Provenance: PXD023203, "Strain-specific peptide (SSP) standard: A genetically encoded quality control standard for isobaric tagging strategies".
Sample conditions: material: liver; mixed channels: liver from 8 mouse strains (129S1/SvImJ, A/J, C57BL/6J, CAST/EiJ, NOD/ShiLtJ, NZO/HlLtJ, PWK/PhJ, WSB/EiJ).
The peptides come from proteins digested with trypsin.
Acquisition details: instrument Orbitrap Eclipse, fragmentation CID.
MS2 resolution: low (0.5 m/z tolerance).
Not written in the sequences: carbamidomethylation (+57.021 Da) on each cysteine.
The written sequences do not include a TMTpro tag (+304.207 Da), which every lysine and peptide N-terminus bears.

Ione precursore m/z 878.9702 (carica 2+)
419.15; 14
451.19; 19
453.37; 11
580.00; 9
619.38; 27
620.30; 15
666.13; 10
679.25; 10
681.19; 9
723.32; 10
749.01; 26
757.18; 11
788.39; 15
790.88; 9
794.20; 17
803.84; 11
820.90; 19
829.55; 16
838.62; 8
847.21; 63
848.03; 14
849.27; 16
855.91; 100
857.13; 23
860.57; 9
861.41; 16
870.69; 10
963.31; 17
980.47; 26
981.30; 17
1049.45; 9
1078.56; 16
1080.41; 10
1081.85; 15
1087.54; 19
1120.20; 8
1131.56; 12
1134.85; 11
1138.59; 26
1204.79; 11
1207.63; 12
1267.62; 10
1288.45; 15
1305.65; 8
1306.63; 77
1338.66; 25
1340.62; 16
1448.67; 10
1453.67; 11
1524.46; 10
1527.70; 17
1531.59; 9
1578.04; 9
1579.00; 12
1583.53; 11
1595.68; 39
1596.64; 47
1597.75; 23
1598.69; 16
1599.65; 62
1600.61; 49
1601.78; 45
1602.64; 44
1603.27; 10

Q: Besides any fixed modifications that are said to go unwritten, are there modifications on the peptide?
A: Yes, the peptide is modified: formylation on S7.

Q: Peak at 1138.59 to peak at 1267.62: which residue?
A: Taking the difference yields 129.03, in agreement with glutamate (E), residue mass 129.04.

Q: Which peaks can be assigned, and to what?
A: 419.15 b1, 451.19 y1, 619.38 b3, 620.30 b3 isotope, 679.25 y3, 794.20 y4, 963.31 b6, 980.47 y5, 981.30 y5 isotope, 1078.56 b7, 1138.59 y7, 1267.62 y8, 1288.45 b9-H2O, 1306.63 b9, 1338.66 y9

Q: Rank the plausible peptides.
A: NAEGTWS(+27.99)VEK - high

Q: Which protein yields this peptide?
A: Methanethiol oxidase (Selenbp1, P17563), residues 280 to 289.

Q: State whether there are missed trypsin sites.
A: Zero.